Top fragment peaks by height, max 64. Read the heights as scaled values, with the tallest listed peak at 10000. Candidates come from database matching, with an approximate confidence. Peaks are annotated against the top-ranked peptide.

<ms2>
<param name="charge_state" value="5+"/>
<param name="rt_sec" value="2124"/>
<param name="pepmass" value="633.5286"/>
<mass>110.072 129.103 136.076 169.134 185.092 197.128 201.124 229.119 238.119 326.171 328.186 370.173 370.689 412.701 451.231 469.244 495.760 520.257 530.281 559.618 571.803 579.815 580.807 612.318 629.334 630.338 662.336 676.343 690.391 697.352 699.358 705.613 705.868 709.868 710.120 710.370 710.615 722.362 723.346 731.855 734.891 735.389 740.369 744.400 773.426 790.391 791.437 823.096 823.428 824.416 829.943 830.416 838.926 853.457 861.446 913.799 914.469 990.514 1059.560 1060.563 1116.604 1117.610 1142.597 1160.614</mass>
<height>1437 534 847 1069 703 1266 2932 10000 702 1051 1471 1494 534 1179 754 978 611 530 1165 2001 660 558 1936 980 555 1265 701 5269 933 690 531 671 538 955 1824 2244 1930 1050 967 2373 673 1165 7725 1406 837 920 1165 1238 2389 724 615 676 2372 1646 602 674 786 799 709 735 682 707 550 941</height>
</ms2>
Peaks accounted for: 740.37 -> y7; 370.69 -> y7^2; 853.46 -> y8 +L; 990.51 -> y9 +H; 495.76 -> y9^2; 676.34 -> y12^2 +PTY; 451.23 -> y12^3; 790.39 -> y14^2 +VE; 838.93 -> y15^2 +P; 559.62 -> y15^3; 823.10 -> y22^3; 913.80 -> y25^3 +SAN; 229.12 -> b2 +VE; 328.19 -> b3 +V; 697.35 -> b7; 744.40 -> b14^2; 129.10 -> y1-H2O; 722.36 -> y7-H2O; 723.35 -> y7-NH3; 731.86 -> y13-H2O^2; 830.42 -> y15-NH3^2; 735.39 -> b14-H2O^2; 201.12 -> a2; 169.13 -> VP-CO internal; 185.09 -> PS internal; 197.13 -> VP internal; 326.17 -> EVP internal; 370.17 -> PSAN internal; 612.32 -> PTYHL internal; 690.39 -> PPRLPE internal; 110.07 -> imm H; 136.08 -> imm Y; 823.43 -> y22^3 iso1
Candidates, best first:
1. VEVPSANPPRLPETPVEPTYHLPSSQGHK, probable
Modifications: none; Protein match: Uncharacterized protein C8orf58 (C8orf58, Q8NAV2); Position in protein: 265-293; Measured neutral mass: 3162.607 Da; Order not shown by the fragments: V1-E2, S5-N7, P8-T14, V16-E17, P18-Y20, P23-K29

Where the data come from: Sample: Homo sapiens. Peptides were produced with trypsin as the protease. Fragment ions were generated by HCD.